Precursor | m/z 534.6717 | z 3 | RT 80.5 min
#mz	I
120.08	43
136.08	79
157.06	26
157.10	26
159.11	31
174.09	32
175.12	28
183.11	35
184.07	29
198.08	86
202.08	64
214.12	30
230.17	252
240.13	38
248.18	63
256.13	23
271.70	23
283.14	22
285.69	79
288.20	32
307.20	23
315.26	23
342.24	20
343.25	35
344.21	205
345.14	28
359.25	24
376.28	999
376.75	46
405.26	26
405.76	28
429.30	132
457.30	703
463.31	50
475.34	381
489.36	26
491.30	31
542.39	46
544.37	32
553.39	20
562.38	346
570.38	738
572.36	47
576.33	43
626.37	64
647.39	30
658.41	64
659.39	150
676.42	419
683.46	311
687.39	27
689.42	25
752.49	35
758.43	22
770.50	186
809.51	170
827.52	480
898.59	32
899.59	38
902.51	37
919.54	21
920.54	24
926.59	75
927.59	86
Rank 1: [TMT6plex]-NIILSGVNSVK[TMT6plex]
Reliability: high, 99%
Runners-up: nothing close
PTMs: a TMT 6/10/11-plex tag on the N-terminus and a TMT 6/10/11-plex tag on K11
Elemental formula: C66[13C]8H130N16[15N]2O20
Explained intensity: 83%
Cleavages seen: 10 of 10
Precursor neutral mass: 1600.993 Da
Stretches of unproven order: none
What each peak is:
| m/z | ion |
|---|---|
| 157.10 | int. GV |
| 174.09 | int. NS-CO |
| 184.07 | int. NS-H2O |
| 202.08 | int. NS |
| 214.12 | int. VN |
| 230.17 | whole tag |
| 344.21 | b1 |
| 359.25 | y1-NH3 |
| 376.28 | y1 |
| 429.30 | a2 |
| 457.30 | b2 |
| 475.34 | y2 |
| 542.39 | a3 |
| 544.37 | y3-H2O |
| 562.38 | y3 |
| 570.38 | b3 |
| 658.41 | y4-H2O |
| 659.39 | y4-NH3 |
| 676.42 | y4 |
| 683.46 | b4 |
| 752.49 | b5-H2O |
| 770.50 | b5 |
| 809.51 | b6-H2O |
| 827.52 | b6 |
| 898.59 | a7 |
| 902.51 | y7-NH3 |
| 919.54 | y7 |
| 920.54 | y7 M+1 |
| 926.59 | b7 |
| 927.59 | b7 M+1 |

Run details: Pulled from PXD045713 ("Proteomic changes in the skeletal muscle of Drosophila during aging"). The biological source of the sample is Drosophila melanogaster. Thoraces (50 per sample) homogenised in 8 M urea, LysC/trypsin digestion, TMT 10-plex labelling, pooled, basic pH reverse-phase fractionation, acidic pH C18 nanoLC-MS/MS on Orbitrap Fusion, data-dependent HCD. Conditions of this sample: run type: fraction series; strain: w1118; material: thorax (skeletal muscle), male; mixed conditions: age 1 week and 8 weeks; fraction: 14. Proteins were cut into peptides with trypsin. The instrument was Orbitrap Fusion, and the fragmentation method was HCD.